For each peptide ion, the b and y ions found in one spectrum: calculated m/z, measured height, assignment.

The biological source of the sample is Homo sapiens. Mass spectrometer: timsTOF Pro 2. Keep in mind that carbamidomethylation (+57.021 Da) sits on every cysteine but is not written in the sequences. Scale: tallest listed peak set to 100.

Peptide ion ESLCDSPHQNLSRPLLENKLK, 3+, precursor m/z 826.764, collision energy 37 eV
217.082 [27] "b2"
330.166 [57] "b3"
490.197 [58] "b4"
502.335 [24] "y4"
555.853 [66] "y9(2+)"
599.369 [53] "y10(2+)"
605.224 [83] "b5"
631.377 [61] "y5"
692.256 [10] "b6"
712.933 [10] "y12(2+)"
744.461 [77] "y6"
776.962 [10] "y13(2+)"
845.492 [27] "y14(2+)"
894.018 [26] "y15(2+)"
924.457 [13] "b16(2+)"
926.367 [55] "b8"
937.534 [21] "y16(2+)"
954.598 [11] "y8"
988.978 [11] "b17(2+)"
995.047 [36] "y17(2+)"
1046.000 [23] "b18(2+)"
1054.426 [42] "b9"
1075.063 [100] "y18(2+)"
1110.047 [28] "b19(2+)"
1131.605 [53] "y19(2+)"
1166.589 [72] "b20(2+)"
1175.121 [28] "y20(2+)"

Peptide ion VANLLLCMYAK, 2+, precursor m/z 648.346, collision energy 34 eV
285.156 [100] "b3"
381.213 [72] "y3"
398.240 [36] "b4"
511.324 [31] "b5"
512.254 [24] "y4"
672.284 [88] "y5"
785.368 [55] "y6"
898.453 [38] "y7"
915.479 [23] "b8"
1011.537 [10] "y8"
1125.579 [21] "y9"
1196.617 [38] "y10"

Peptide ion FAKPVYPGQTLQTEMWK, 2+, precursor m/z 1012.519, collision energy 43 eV
333.192 [85] "y2"
347.208 [67] "b3"
464.233 [67] "y3"
543.329 [63] "b5"
694.323 [49] "y5"
706.392 [100] "b6"
822.381 [15] "y6"
1036.513 [43] "y8"
1221.593 [19] "y10"
1318.646 [64] "y11"
1481.709 [15] "y12"
1677.831 [60] "y14"

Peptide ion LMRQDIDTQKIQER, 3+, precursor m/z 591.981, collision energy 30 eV
322.663 [40] "b5(2+)"
401.233 [34] "b3"
432.220 [43] "y3"
451.756 [43] "y7(2+)"
487.242 [43] "b8(2+)"
509.270 [29] "y8(2+)"
529.292 [8] "b4"
545.304 [83] "y4"
565.812 [43] "y9(2+)"
615.319 [34] "b10(2+)"
644.318 [79] "b5"
673.399 [26] "y5"
757.403 [48] "b6"
801.458 [8] "y6"
872.429 [100] "b7"
902.505 [71] "y7"
973.477 [39] "b8"
1229.631 [49] "b10"